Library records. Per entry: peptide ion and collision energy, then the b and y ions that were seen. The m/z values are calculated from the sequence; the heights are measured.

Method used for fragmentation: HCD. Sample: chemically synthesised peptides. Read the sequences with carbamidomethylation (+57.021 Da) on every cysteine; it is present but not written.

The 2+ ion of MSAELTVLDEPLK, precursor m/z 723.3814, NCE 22
(147.113; 4) y1
(219.080; 16) b2
(290.117; 10) b3
(357.250; 19) y3
(419.159; 30) b4
(486.292; 15) y4
(514.305; 2) y9²⁺
(532.244; 25) b5
(578.827; 1) y10²⁺
(601.319; 30) y5
(614.345; 8) y11²⁺
(633.291; 10) b6
(657.861; 3) y12²⁺
(714.403; 100) y6
(732.360; 10) b7
(813.472; 43) y7
(845.444; 7) b8
(914.519; 94) y8
(960.471; 6) b9
(1027.603; 46) y9
(1089.513; 5) b10
(1156.646; 23) y10
(1227.683; 25) y11
(1299.650; 3) b12
(1314.715; 15) y12

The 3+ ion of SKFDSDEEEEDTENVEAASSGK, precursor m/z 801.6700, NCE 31
(147.113; 8) y1
(204.134; 18) y2
(216.134; 24) b2
(283.134; 2) b5²⁺
(291.166; 26) y3
(363.203; 8) b3
(374.695; 1) y8²⁺
(378.198; 48) y4
(449.235; 34) y5
(469.691; 1) b8²⁺
(478.230; 14) b4
(520.273; 50) y6
(565.262; 5) b5
(598.733; 2) b10²⁺
(649.315; 100) y7
(680.289; 16) b6
(706.770; 7) b12²⁺
(748.384; 26) y8
(771.292; 3) b13²⁺
(809.331; 15) b7
(862.427; 42) y9
(877.847; 3) b15²⁺
(938.374; 19) b8
(991.469; 18) y10
(1067.416; 18) b9
(1092.517; 8) y11
(1196.459; 9) b10
(1207.544; 6) y12
(1311.486; 12) b11
(1336.586; 2) y13
(1412.534; 3) b12
(1541.576; 4) b13
(1655.619; 2) b14

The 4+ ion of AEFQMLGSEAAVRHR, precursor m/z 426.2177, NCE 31
(175.119; 14) y1
(201.087; 8) b2
(312.178; 3) y2
(319.696; 1) y5²⁺
(348.155; 5) b3
(355.214; 10) y6²⁺
(419.736; 7) y7²⁺
(463.252; 10) y8²⁺
(476.214; 10) b4
(491.762; 100) y9²⁺
(548.305; 20) y10²⁺
(607.254; 6) b5
(613.825; 6) y11²⁺

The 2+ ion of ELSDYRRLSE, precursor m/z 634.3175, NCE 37
(148.060; 30) y1
(235.092; 17) y2
(243.134; 12) b2
(412.225; 100) y6²⁺
(460.733; 9) b7²⁺
(504.278; 14) y4
(513.254; 8) y8²⁺
(517.275; 6) b8²⁺
(560.791; 31) b9²⁺
(569.796; 92) y9²⁺

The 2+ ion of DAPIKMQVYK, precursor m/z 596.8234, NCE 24
(147.113; 8) y1
(187.071; 3) b2
(284.124; 5) b3
(310.176; 6) y2
(397.208; 1) b4
(503.791; 100) y8²⁺
(539.310; 33) y9²⁺
(668.344; 7) y5
(784.402; 1) b7
(796.439; 9) y6
(883.471; 7) b8
(909.523; 5) y7
(1006.575; 6) y8
(1046.534; 4) b9

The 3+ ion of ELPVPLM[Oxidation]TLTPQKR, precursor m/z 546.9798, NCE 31
(175.119; 2) y1
(216.140; 2) y3²⁺
(243.134; 5) b2
(264.666; 1) y4²⁺
(495.774; 5) y8²⁺
(528.325; 8) y4
(552.316; 3) y9²⁺
(600.842; 100) y10²⁺
(629.373; 7) y5
(650.376; 5) y11²⁺
(698.903; 19) y12²⁺
(742.457; 2) y6
(843.505; 5) y7
(990.540; 3) y8
(1200.677; 3) y10

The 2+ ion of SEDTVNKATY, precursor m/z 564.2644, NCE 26
(182.081; 93) y1
(217.082; 100) b2
(283.129; 51) y2
(332.109; 31) b3
(354.166; 2) y3
(387.685; 2) b7²⁺
(423.204; 6) b8²⁺
(433.157; 19) b4
(456.227; 4) y8²⁺
(473.727; 17) b9²⁺
(482.261; 7) y4
(520.748; 1) y9²⁺
(532.225; 6) b5
(596.304; 27) y5
(646.268; 2) b6
(695.372; 15) y6
(774.363; 3) b7
(796.420; 13) y7
(845.400; 23) b8
(911.447; 42) y8
(946.448; 31) b9

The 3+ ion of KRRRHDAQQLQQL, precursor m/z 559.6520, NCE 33
(132.102; 21) y1
(260.160; 20) y2
(299.206; 7) b4²⁺
(367.736; 4) b5²⁺
(388.219; 3) y3
(425.249; 52) b6²⁺
(441.304; 1) b3
(460.768; 3) b7²⁺
(524.797; 10) b8²⁺
(588.826; 41) b9²⁺
(629.362; 1) y5
(645.369; 56) b10²⁺
(709.398; 100) b11²⁺
(773.427; 26) b12²⁺
(774.927; 1) y12²⁺